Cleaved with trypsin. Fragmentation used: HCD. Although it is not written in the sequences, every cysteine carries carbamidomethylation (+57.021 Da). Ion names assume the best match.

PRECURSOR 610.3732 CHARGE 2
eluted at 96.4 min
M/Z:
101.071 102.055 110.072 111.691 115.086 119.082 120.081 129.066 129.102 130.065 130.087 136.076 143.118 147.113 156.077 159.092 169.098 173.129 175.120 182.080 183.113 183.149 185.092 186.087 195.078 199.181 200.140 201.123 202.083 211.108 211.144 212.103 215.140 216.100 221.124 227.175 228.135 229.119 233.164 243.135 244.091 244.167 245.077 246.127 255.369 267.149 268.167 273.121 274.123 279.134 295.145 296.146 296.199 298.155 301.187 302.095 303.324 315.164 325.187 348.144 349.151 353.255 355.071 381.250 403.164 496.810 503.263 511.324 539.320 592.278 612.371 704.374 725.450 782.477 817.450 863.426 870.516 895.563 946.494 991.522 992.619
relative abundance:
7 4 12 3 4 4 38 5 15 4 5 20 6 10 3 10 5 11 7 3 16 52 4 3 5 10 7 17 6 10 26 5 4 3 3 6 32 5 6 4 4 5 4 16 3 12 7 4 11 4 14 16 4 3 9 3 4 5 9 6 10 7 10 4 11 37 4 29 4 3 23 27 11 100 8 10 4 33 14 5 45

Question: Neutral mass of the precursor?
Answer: Subtract 1.00728 from the m/z and multiply the result by 2: 1218.732 Da.

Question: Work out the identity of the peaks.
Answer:
147.113  y1
244.167  y2
301.187  y3
511.324  y5
612.371  y6
725.450  y7
782.477  y8
895.563  y9
992.619  y10
496.810  y10 2+
228.135  b2
325.187  b3
129.102  y1-H2O
130.087  y1-NH3
211.108  b2-NH3
200.140  a2
268.167  PLG internal
381.250  PLGI internal

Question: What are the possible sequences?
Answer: {"INPLGITPLGPK": 0.99}

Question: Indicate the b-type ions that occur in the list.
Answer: b2 and b3.

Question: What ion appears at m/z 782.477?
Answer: That's y8 at m/z 782.477, in other words the last 8 residues (GITPLGPK), charge 1+.

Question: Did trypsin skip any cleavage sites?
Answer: Zero missed sites.